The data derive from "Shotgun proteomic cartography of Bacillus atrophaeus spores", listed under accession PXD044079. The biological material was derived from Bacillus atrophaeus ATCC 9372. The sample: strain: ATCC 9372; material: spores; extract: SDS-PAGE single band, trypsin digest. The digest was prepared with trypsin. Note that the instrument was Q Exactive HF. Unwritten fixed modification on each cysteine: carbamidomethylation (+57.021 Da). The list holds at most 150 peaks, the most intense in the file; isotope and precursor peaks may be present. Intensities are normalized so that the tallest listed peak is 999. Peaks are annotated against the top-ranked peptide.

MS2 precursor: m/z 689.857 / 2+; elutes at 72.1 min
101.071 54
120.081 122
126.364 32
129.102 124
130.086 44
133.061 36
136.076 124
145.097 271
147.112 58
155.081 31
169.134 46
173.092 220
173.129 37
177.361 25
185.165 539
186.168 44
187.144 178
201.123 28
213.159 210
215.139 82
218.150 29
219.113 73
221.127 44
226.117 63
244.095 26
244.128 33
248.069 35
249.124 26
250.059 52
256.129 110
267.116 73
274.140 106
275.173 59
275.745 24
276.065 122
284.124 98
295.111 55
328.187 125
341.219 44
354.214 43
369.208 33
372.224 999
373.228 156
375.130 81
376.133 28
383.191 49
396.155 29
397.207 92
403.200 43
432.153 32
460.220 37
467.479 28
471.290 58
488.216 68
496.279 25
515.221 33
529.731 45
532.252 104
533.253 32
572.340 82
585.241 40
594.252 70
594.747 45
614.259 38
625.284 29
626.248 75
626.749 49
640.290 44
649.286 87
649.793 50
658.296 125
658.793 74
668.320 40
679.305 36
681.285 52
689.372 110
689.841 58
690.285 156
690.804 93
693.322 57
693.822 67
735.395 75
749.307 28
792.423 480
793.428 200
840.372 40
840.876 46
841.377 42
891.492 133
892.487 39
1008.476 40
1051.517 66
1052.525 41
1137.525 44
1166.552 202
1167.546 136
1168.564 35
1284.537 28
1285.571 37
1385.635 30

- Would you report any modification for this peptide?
  Nope.

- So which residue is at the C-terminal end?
  K (lysine).

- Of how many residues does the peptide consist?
  A total of 13 residues.

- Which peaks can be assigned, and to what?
  147.112 [y1] | 218.150 [y2] | 275.173 [y3] | 372.224 [y4] | 471.290 [y5] | 572.340 [y6] | 735.395 [y7] | 792.423 [y8] | 891.492 [y9] | 1051.517 [y10] | 1166.552 [y11] | 213.159 [b2] | 328.187 [b3] | 488.216 [b4] | 129.102 [y1-H2O] | 130.086 [y1-NH3] | 201.123 [y2-NH3] | 354.214 [y4-H2O] | 185.165 [a2] | 460.220 [a4] | 155.081 [internal-PG] | 226.117 [internal-PGA] | 248.069 [internal-DC-CO] | 276.065 [internal-DC] | 375.130 [internal-VDC] | 432.153 [internal-DCVG] | 136.076 [immonium Y] | 186.168 [a2 13C] | 373.228 [y4 13C] | 376.133 [internal-VDC 13C] | 793.428 [y8 13C] | 1052.525 [y10 13C] | 1167.546 [y11 13C]

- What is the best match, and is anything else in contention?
  LVDCVGYTVPGAK
Estimated confidence: firm

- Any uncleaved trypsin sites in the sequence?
  No missed sites.

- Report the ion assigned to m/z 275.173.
  That peak, m/z 275.173, is y3: the last 3 residues (GAK), charge 1+.